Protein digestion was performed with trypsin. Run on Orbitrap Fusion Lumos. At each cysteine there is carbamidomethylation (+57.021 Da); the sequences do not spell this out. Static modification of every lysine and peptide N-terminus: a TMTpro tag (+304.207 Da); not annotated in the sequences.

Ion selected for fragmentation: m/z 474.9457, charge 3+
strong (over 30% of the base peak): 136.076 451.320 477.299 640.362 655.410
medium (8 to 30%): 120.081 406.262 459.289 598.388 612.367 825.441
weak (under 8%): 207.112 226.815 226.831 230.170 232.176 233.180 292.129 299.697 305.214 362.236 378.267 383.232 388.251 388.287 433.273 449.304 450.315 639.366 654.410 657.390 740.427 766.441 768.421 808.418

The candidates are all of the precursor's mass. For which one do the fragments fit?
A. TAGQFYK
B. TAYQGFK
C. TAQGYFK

Choice B, TAYQGFK. Counting the matched b and y ions gives 3 for A, 9 for B and 6 for C.

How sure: near certain, 99%
Peak assignments:
m/z 120.081: F immonium
m/z 136.076: Y immonium
m/z 292.129: int(YQ)
m/z 299.697: y2++
m/z 305.214: tag ion
m/z 378.267: a1
m/z 406.262: b1
m/z 449.304: a2
m/z 451.320: y1
m/z 459.289: b2-H2O
m/z 477.299: b2
m/z 598.388: y2
m/z 612.367: a3
m/z 640.362: b3
m/z 655.410: y3
m/z 740.427: a4
m/z 766.441: y4-NH3
m/z 768.421: b4
m/z 808.418: b5-NH3
m/z 825.441: b5